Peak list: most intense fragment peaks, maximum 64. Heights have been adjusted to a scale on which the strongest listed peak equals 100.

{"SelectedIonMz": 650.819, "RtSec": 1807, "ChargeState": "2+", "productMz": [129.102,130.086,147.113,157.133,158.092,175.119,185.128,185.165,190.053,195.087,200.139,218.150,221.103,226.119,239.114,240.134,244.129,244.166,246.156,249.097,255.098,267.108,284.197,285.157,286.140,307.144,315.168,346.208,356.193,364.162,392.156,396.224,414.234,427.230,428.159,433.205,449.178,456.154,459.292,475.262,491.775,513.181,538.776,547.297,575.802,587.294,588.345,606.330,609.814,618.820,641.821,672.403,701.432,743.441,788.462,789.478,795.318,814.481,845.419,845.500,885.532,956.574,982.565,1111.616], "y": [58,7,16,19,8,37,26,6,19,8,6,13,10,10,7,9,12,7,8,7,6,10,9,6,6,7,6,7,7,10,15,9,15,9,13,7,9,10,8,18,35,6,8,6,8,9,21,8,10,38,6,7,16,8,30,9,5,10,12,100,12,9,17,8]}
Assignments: 175.119: y1 +R; 246.156: y2 +A; 475.262: y4 +TQ; 588.345: y5 +I; 701.432: y6 +I; 788.462: y7 +S; 491.775: y9^2 +HG; 190.053: b1 +[Acetyl]-M[Oxidation]; 456.154: b3 +EH; 513.181: b4 +G; 158.092: y1-17; 255.098: b2-64; 392.156: b3-64; 449.178: b4-64; 428.159: a3; 618.820: parent-64^2; 414.234: int(ITQA)
Peptide matches:
1. [Acetyl]-M[Oxidation]EHGSIITQAR (99%)
Mods: acetylation on the N-terminus and oxidation on M1
Molecular formula: C53H89N17O19S
Backbone bonds with an ion: 9 of 10
Source protein: Carboxy-terminal domain RNA polymerase II polypeptide A small phosphatase 2 (CTDSP2, O14595)
Organism: Homo sapiens

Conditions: Taxonomy: Homo sapiens. Recorded for this sample: clinical group: histologically normal; time: fetal; material: gut; extract: basic reversed-phase peptide fractionation; method: basic reversed-phase fractionation, LTQ Orbitrap Elite; fraction: 05. The peptides come from proteins digested with trypsin. Tandem mass spectra were obtained by HCD.